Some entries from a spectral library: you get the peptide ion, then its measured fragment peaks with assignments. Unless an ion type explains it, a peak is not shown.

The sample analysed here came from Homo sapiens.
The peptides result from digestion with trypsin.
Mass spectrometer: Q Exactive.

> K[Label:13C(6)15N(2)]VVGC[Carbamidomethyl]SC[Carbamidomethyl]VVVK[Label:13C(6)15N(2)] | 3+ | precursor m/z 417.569
133.043 59 imm(C(cam))
137.116 97 y1-H2O
155.127 100 y1
208.190 5 a2
218.175 6 b2-H2O
236.186 19 b2
254.195 51 y2
307.259 5 a3
317.128 10 int VGC[Carbamidomethyl]
317.241 7 b3-H2O
329.127 4 int SC[Carbamidomethyl]V-H2O
335.253 21 b3
347.138 20 int SC[Carbamidomethyl]V
353.263 33 y3
359.174 11 int C[Carbamidomethyl]VV
364.279 5 a4
392.275 14 b4
452.332 28 y4
552.304 12 b5
595.332 3 y5-NH3
612.363 15 y5
621.322 4 b6-H2O
639.338 5 b6
699.394 14 y6
799.364 5 b7
898.435 5 b8
Certainty: almost certain

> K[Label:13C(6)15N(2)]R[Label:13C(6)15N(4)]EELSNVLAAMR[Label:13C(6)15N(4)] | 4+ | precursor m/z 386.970
167.116 3 y1-H2O
185.127 79 y1
256.167 2 int LAA
274.123 2 int AAM
301.152 3 int SNV
316.168 12 y2
328.693 3 b5-H2O²⁺
337.702 3 b5²⁺
372.209 3 b6-H2O²⁺
381.219 2 b6²⁺
429.231 8 b7-H2O²⁺
429.726 18 b7-NH3²⁺
438.239 14 b7²⁺
458.242 100 y4
479.261 3 b8-NH3²⁺
487.774 5 b8²⁺
543.296 4 b4-H2O
561.311 5 b4
571.328 12 y5
743.412 7 b6-H2O
744.400 3 b6-NH3
761.430 6 b6
847.479 3 a7
857.458 3 b7-H2O
858.451 2 b7-NH3
875.471 23 b7
Certainty: almost certain